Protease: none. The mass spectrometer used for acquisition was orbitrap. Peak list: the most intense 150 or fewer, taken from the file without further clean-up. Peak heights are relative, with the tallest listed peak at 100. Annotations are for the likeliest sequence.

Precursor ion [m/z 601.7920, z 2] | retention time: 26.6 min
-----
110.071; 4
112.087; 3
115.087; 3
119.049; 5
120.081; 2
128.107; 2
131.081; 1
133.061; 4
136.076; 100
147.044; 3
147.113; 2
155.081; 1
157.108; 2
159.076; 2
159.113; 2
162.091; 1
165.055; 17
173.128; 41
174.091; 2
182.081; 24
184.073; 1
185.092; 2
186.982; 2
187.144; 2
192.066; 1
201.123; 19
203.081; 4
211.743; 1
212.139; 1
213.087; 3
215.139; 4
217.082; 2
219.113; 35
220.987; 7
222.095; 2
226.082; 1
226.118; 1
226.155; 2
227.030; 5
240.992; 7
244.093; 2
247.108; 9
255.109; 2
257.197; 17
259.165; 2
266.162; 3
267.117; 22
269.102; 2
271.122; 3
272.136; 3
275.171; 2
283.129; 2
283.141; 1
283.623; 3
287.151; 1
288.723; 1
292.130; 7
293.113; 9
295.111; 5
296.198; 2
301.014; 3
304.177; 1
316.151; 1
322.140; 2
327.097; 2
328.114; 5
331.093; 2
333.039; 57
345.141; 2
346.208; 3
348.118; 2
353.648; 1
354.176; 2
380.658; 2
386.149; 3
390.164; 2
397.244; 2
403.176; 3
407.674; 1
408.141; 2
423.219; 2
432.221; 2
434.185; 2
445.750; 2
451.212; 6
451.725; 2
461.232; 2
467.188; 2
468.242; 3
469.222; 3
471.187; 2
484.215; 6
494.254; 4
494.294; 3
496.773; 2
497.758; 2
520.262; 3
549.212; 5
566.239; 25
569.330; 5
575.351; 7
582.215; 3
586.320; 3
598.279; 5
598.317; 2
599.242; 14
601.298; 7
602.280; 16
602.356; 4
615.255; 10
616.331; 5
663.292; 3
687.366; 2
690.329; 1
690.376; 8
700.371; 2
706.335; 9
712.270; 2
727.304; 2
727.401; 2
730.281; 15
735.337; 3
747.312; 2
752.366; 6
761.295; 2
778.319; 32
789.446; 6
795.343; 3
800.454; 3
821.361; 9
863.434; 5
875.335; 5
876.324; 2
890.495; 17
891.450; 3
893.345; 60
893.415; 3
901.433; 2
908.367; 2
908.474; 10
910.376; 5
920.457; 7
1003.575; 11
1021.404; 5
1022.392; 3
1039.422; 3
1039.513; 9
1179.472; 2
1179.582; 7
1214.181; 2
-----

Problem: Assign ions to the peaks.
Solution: Imm-H (110.07), Imm-R-NH3 (112.09), Imm-F (120.08), Imm-Y (136.08), y_1 (182.08), a_2 (267.12), y_2 (283.13), b_2 (295.11), y_3-H2O (322.14), b_6-H2O²⁺ (423.22), b_6²⁺ (432.22), b_7-H2O²⁺ (451.73), y_4 (468.24), y_8²⁺ (520.26), internal-FRHK (569.33), b_4 (598.28), b_5 (735.34), b_6 (863.43), y_7-NH3 (891.45), y_7 (908.47), b_7 (920.46), y_8 (1039.51)

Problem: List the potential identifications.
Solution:
  YMFRHKGTY, probability 0.99
Likely co-fragmented peptide: TVITVDTKAAGK/2 at m/z 602.35, with y_1 (147.11), b_2 (201.12), y_3 (275.17), y_4 (346.21), y_6 (575.35), y_7 (690.38), y_8 (789.45), y_9 (890.50), y_10 (1003.58)